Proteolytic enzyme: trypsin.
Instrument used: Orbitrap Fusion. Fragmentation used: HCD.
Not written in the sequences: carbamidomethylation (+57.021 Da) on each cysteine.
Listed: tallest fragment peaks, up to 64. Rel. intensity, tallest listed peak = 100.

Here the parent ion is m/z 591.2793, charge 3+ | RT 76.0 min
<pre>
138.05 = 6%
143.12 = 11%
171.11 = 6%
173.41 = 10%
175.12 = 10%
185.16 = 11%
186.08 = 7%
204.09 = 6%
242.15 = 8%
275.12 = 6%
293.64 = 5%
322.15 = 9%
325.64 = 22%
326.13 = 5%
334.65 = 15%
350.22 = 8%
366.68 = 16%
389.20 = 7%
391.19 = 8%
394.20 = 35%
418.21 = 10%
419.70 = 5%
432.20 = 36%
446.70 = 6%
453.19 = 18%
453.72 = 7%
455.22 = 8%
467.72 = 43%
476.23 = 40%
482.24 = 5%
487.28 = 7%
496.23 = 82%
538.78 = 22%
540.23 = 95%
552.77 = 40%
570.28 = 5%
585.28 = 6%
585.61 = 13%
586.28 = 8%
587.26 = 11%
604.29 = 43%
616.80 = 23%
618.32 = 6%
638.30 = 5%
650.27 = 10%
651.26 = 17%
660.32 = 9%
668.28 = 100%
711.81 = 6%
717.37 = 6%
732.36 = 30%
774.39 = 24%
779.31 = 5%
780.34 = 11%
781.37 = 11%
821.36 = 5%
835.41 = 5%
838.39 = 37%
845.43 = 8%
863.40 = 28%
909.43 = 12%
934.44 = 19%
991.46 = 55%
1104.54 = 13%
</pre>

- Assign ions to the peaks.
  {"175.12": "y1", "322.15": "y2", "453.19": "y3", "540.23": "y4", "668.28": "y5", "334.65": "y5++", "781.37": "y6", "391.19": "y6++", "838.39": "y7", "419.70": "y7++", "909.43": "y8", "455.22": "y8++", "711.81": "y13++", "780.34": "y14++", "350.22": "b3", "487.28": "b4", "618.32": "b5", "732.36": "b7", "366.68": "b7++", "863.40": "b8", "432.20": "b8++", "934.44": "b9", "467.72": "b9++", "991.46": "b10", "496.23": "b10++", "1104.54": "b11", "552.77": "b11++", "616.80": "b12++", "660.32": "b13++", "389.20": "y3-CH4SO", "476.23": "y4-CH4SO", "604.29": "y5-CH4SO", "650.27": "y5-H2O", "651.26": "y5-NH3", "325.64": "y5-H2O++", "326.13": "y5-NH3++", "717.37": "y6-CH4SO", "774.39": "y7-CH4SO", "821.36": "y7-NH3", "845.43": "y8-CH4SO", "185.16": "a2", "585.28": "prec-H2O+++", "585.61": "prec-NH3+++", "143.12": "internal GL-CO", "171.11": "internal GL", "242.15": "internal LQ", "275.12": "internal HH"}

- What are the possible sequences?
  VLHHMGGMAGLQSMM[Oxidation]R - probable, 90% / VLHHMGGMAGLQSM[Oxidation]MR - unlikely, 10%
The peaks do not settle the modification site.